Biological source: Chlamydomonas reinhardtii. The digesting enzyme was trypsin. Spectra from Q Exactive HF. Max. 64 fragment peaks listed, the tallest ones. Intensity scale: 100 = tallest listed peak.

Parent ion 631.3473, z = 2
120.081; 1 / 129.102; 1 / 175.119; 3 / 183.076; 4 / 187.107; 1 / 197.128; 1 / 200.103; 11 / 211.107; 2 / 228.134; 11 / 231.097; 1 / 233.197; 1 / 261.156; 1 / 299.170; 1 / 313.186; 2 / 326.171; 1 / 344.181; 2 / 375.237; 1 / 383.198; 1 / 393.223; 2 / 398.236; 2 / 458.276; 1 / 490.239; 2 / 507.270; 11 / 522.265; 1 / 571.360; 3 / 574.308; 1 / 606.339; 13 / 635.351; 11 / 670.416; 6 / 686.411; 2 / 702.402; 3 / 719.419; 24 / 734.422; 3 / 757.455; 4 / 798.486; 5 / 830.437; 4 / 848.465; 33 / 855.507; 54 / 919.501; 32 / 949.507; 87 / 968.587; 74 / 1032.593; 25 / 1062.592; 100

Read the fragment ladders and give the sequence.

The neutral mass calculated from the precursor m/z 631.3473 and charge 2+ is 1260.680 Da.

Reading from the C-terminal end, the y series starts at water plus a proton (19.018):
y1 175.119: +156.101 = R
y3 393.223: +218.104 = a gap consistent with A + F
y4 507.270: +114.047 = N
y5 606.339: +99.069 = V
y6 719.419: +113.080 = L/I
y7 848.465: +129.046 = E
y8 949.507: +101.042 = T
y9 1062.592: +113.085 = L/I
End of the y ladder to MH+: 199.10 = a gap consistent with A + Q

From a start of one proton (1.007), the b ions read from the N-terminal end:
b2 200.103: +199.096 = a gap consistent with A + Q
b3 313.186: +113.083 = L/I

What the steps support is [gap 199.096]LTELVN[gap 218.104]R; they leave the rest open. Mass does not tell L from I, so L stands for either.

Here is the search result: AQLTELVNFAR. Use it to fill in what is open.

AQ weighs 199.096, for the gap of 199.096.
FA weighs 218.106, for the gap of 218.104.
The peptide's calculated mass is 1260.683 Da.

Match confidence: firm
Identified fragments: y1 (175.119), y3 (393.223), y4 (507.270), y5 (606.339), y6 (719.419), y7 (848.465), y8 (949.507), y9 (1062.592), b2 (200.103), b3 (313.186), y4-17 (490.239), y6-17 (702.402), b2-17 (183.076), internal-TE (231.097), internal-LTE-18 (326.171), internal-LTE (344.181), immonium F (120.081)
Apparently also in the isolation window: VQIGQVLM[+15.9949]SIR/2 at m/z 630.36, with b2 (228.134), y3 (375.237), y5 (635.351), y6 (734.422), y8 (919.501), y9 (1032.593)